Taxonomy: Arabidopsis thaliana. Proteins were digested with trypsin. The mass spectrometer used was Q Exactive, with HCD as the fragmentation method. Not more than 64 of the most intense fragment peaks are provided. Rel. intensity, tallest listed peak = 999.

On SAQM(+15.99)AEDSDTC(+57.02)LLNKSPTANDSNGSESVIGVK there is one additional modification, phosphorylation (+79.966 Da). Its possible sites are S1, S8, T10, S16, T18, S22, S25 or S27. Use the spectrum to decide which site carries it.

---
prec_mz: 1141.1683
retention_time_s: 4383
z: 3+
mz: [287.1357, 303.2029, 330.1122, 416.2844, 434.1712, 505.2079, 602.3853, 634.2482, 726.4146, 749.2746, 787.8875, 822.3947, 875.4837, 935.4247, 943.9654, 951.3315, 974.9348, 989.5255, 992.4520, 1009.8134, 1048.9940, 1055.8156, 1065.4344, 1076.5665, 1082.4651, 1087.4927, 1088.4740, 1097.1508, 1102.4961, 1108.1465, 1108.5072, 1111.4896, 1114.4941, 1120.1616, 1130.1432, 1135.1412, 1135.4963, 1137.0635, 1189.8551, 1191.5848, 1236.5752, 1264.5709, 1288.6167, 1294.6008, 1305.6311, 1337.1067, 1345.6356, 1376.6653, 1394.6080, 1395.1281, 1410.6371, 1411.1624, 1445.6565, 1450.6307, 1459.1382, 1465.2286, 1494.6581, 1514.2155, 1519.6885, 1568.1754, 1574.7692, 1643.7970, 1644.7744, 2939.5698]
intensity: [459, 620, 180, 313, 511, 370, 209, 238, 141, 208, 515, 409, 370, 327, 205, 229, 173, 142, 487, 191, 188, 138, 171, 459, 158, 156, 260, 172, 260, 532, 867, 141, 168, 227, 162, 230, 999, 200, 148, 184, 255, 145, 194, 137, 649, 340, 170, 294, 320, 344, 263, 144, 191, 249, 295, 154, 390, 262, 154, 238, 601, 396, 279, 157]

The ions y16++ at 787.8875 and y16 at 1574.7692 fit S16 and not T18. It is S16, and not T10, that fits y18++ at 935.4247, y19++ at 992.4520 and y20++ at 1048.9940. Checked against y16++ at 787.8875, y13 at 1305.6311 and y16 at 1574.7692: S16 fits, no fit for S22. Modification site S16, peptide SAQM(+15.99)AEDSDTC(+57.02)LLNKS(+79.97)PTANDSNGSESVIGVK.

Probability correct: 0.99
Assigned peaks: 287.1357 [b3] | 303.2029 [y3] | 416.2844 [y4] | 434.1712 [b4] | 505.2079 [b5] | 602.3853 [y6] | 634.2482 [b6] | 749.2746 [b7] | 787.8875 [y16++] | 822.3947 [y17-H3PO4++] | 875.4837 [y9] | 935.4247 [y18++] | 951.3315 [b9] | 989.5255 [y10] | 992.4520 [y19++] | 1048.9940 [y20++] | 1076.5665 [y11] | 1088.4740 [y30+++] | 1108.5072 [parent-H3PO4+++] | 1135.4963 [parent-NH3+++] | 1191.5848 [y12] | 1288.6167 [y13-NH3] | 1305.6311 [y13] | 1337.1067 [y25++] | 1345.6356 [y26-H3PO4++] | 1376.6653 [y14] | 1394.6080 [y26++] | 1445.6565 [y28-H3PO4++] | 1450.6307 [y27-NH3++] | 1459.1382 [y27++] | 1494.6581 [y28++] | 1568.1754 [y29++] | 1574.7692 [y16] | 1643.7970 [y17-H3PO4]